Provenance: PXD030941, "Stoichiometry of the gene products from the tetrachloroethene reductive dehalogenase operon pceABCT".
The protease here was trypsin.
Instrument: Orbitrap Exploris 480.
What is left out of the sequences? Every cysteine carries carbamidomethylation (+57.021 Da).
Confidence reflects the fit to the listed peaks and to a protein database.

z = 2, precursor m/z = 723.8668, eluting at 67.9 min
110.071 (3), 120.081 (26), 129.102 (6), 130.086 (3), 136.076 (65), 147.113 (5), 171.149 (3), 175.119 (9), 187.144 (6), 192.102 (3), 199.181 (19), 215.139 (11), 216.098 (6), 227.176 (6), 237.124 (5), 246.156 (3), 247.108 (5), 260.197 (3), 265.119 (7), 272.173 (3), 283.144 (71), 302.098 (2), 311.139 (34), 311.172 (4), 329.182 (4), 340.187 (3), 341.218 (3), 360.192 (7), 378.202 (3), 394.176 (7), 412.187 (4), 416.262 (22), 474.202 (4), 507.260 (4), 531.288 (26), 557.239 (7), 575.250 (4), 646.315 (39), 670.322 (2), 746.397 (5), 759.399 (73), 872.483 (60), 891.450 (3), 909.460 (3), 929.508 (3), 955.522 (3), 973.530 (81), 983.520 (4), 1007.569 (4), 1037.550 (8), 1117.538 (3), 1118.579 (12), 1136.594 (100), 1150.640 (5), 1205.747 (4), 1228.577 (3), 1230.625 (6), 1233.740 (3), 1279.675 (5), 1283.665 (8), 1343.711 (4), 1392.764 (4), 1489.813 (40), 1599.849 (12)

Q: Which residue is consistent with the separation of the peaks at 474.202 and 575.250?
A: Taking the difference yields 101.048, in agreement with threonine (T), residue mass 101.048.

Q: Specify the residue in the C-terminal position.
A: The residue is arginine (R).

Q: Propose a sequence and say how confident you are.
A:
  YFYTLIDDAVAR | 99%

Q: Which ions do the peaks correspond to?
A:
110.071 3 ?
120.081 26 F immonium
129.102 6 ?
130.086 3 ?
136.076 65 Y immonium
147.113 5 ?
171.149 3 ?
175.119 9 y1
187.144 6 int TL-CO
192.102 3 ?
199.181 19 int LI-CO
215.139 11 int TL
216.098 6 ?
227.176 6 int LI
237.124 5 int YT-CO
246.156 3 y2
247.108 5 int YT-H2O
260.197 3 ?
265.119 7 int YT
272.173 3 ?
283.144 71 a2
302.098 2 int DDA
311.139 34 b2
311.172 4 ?
329.182 4 ?
340.187 3 ?
341.218 3 ?
360.192 7 int YTL-H2O
378.202 3 int YTL
394.176 7 int FYT-H2O
412.187 4 int FYT
416.262 22 y4
474.202 4 b3
507.260 4 ?
531.288 26 y5
557.239 7 b4-H2O
575.250 4 b4
646.315 39 y6
670.322 2 b5-H2O
746.397 5 ?
759.399 73 y7
872.483 60 y8
891.450 3 ?
909.460 3 ?
929.508 3 ?
955.522 3 y9-H2O
973.530 81 y9
983.520 4 ?
1007.569 4 ?
1037.550 8 ?
1117.538 3 ?
1118.579 12 y10-H2O
1136.594 100 y10
1150.640 5 ?
1205.747 4 ?
1228.577 3 ?
1230.625 6 ?
1233.740 3 ?
1279.675 5 ?
1283.665 8 y11
1343.711 4 ?
1392.764 4 ?
1489.813 40 ?
1599.849 12 ?

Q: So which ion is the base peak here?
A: m/z 1136.594 is due to y10, that is, the last 10 residues (YTLIDDAVAR), charge 1+.

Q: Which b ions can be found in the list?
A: b2, b3 and b4.

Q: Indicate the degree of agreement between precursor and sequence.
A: The theoretical value, m/z 723.8668, yields a relative error of 0.0 ppm.

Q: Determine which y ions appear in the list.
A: y1, y2, y4, y5, y6, y7, y8, y9, y10 and y11.